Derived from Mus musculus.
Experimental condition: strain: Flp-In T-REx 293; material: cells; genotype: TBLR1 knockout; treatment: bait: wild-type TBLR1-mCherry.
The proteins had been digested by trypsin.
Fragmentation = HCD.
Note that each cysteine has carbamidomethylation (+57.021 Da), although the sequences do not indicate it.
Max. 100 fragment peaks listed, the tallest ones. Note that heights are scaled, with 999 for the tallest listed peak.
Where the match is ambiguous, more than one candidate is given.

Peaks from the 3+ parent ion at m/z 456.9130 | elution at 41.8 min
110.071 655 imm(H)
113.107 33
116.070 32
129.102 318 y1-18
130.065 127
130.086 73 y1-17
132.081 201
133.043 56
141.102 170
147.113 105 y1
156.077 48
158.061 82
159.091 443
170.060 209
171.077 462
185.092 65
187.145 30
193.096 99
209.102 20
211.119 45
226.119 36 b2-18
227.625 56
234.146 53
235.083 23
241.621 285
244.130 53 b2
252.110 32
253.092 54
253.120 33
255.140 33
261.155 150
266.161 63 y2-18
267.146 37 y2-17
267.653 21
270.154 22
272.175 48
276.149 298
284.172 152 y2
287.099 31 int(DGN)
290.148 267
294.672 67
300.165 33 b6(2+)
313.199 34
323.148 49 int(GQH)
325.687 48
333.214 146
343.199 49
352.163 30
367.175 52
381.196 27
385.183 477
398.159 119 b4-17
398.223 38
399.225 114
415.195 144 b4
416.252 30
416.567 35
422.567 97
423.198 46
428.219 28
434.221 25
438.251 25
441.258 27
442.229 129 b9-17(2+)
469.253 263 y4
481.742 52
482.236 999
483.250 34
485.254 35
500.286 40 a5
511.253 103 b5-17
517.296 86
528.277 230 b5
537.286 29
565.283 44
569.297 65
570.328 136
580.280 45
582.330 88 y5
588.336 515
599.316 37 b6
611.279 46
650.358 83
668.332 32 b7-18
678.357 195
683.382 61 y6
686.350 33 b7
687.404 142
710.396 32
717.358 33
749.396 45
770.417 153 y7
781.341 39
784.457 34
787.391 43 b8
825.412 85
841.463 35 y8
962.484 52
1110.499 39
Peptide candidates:
#1 KDGNLASTLGQHK (confidence 99%)
Modified residues: none
Molecular formula: C57H97N19O20
Calculated mass: 1367.7157 Da
Matched intensity: 29%
Bonds covered: 9 of 12
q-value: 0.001
Species: Mus musculus
Residues the ladder does not order: K1-D2, G3-N4, G10-Q11